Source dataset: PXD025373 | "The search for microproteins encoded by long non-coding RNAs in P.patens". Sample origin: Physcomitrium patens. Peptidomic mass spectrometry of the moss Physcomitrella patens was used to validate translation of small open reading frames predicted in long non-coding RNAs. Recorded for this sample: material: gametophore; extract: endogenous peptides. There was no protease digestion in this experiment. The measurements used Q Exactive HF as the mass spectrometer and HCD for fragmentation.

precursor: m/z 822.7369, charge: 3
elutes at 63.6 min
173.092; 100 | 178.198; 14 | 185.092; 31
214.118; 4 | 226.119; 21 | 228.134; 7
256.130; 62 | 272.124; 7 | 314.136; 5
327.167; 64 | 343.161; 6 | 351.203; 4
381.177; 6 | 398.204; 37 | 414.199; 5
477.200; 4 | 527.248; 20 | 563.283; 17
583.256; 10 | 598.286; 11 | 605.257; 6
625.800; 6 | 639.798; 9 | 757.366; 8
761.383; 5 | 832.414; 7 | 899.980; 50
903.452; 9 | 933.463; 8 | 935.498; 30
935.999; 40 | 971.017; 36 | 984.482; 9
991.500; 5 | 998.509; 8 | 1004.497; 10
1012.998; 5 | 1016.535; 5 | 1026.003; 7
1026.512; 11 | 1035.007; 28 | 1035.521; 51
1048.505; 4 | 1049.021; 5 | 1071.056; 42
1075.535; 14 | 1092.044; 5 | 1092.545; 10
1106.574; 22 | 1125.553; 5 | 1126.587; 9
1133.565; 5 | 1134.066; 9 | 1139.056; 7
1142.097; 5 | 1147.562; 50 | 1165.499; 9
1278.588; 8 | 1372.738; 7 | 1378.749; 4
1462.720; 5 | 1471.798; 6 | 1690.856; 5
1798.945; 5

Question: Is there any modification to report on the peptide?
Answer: No modification to report.

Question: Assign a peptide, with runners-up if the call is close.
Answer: TPDYQTKDTDILAAFRMTPQPG (almost certain, 99%)

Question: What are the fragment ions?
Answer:
mz,ion
173.092,y2
314.136,b3
327.167,int. TPQ
381.177,y4-17
398.204,y4
477.200,b4
583.256,b10^2+
605.257,b5
639.798,b11^2+
933.463,y8
984.482,b17^2+
1004.497,y9
1026.003,b18-18^2+
1026.512,b18-18^2+ 13C
1035.007,b18^2+
1075.535,y10
1125.553,y20-18^2+
1139.056,b20-17^2+
1147.562,b20^2+
1165.499,b10
1278.588,b11
1462.720,b13